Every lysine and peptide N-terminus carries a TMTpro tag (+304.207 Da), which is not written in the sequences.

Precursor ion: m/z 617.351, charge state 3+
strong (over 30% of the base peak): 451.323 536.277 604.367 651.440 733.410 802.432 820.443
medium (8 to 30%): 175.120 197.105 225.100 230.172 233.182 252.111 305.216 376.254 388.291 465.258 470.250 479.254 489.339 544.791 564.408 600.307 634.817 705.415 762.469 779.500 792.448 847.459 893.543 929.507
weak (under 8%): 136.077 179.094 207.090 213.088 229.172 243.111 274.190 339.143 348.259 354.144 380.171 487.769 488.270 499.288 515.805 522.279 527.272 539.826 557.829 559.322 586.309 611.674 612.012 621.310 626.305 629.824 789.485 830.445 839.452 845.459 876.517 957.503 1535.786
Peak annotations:
| m/z | ion |
|---|---|
| 451.323 | y1 |
| 564.408 | y2 |
| 651.440 | y3 |
| 779.500 | y4 |
| 893.543 | y5 |
| 515.805 | y6²⁺ |
| 559.322 | y7²⁺ |
| 376.254 | b1 |
| 489.339 | b2 |
| 604.367 | b3 |
| 733.410 | b4 |
| 820.443 | b5 |
| 957.503 | b6 |
| 479.254 | b6²⁺ |
| 536.277 | b7²⁺ |
| 600.307 | b8²⁺ |
| 762.469 | y4-NH3 |
| 876.517 | y5-NH3 |
| 802.432 | b5-H2O |
| 470.250 | b6-H2O²⁺ |
| 527.272 | b7-H2O²⁺ |
| 634.817 | b9-H2O²⁺ |
| 348.259 | a1 |
| 705.415 | a4 |
| 792.448 | a5 |
| 929.507 | a6 |
| 611.674 | p-NH3³⁺ |
| 197.105 | int. SH-CO |
| 207.090 | int. SH-H2O |
| 225.100 | int. SH |
| 243.111 | int. NQ |
| 252.111 | int. HN |
| 339.143 | int. SHN |
| 354.144 | int. ESH |
| 380.171 | int. HNQ |
| 305.216 | whole tag |
| 612.012 | p-NH3³⁺ 13C |
Hits:
1. ALDESHNQSLK - 99%
Explained intensity: 79%
Cleavages seen: 10 of 10
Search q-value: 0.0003
Protein: Serine/threonine-protein kinase 10 (Stk10, O55098)
Protein positions: 900-910
Taxon: Mus musculus
Measured neutral mass: 1849.031 Da
Residues the ladder does not order: none

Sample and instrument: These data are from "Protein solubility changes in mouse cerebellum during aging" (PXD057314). The sample under study is from Mus musculus. Recorded for this sample: run type: fraction series; material: cerebellum; fraction: 64. Cleavage enzyme: trypsin. Acquired on Orbitrap Exploris 480 with HCD.